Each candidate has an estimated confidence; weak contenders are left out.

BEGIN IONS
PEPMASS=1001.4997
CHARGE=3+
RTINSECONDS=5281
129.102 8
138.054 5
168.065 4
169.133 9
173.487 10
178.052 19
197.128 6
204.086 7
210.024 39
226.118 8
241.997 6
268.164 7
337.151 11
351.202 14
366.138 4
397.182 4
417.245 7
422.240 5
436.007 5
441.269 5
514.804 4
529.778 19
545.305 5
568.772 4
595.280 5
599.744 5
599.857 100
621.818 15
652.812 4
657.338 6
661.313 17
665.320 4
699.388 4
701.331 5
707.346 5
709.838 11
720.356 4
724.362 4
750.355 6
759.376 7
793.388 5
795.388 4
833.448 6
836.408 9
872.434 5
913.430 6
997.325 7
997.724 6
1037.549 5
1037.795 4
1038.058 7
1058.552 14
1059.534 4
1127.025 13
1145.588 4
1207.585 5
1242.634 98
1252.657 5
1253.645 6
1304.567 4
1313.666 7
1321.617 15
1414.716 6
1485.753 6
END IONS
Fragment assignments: 169.13: int. PV-CO, 197.13: int. PV, 226.12: int. PQ, 268.16: int. PVA, 417.25: y3+, 529.78: y9++, 568.77: b12++, 595.28: b13-H2O++, 621.82: y11++, 657.34: y12++, 661.31: b14++, 665.32: b6+, 701.33: b15-NH3++, 709.84: b15++, 720.36: y6+, 750.36: b16-H2O++, 759.38: b16++, 793.39: b7+, 833.45: y7+, 836.41: b18-H2O++, 872.43: b19-NH3++, 1058.55: y9+, 1145.59: y10+, 1207.59: b13+, 1242.63: y11+, 1304.57: b14-NH3+, 1313.67: y12+, 1321.62: b14+, 1414.72: y13+, 1485.75: y14+
Candidate: KASSYQQGGGATANPVATAPSPQLSSEIER, near certain
PTMs: none; Molecular formula: C126H204N38O47; Theoretical neutral mass: 3001.4741 Da; Error: +1.1 ppm; Explained intensity: 48%; Bond coverage: 15 of 29; Protein match: E3 ubiquitin-protein ligase CBL (Cbl, P22682); Position in protein: 841-870

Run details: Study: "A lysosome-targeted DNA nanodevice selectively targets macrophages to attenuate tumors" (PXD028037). The sample was prepared from Mus musculus. The digesting enzyme was trypsin. Acquisition details: instrument Orbitrap Fusion Lumos, fragmentation HCD.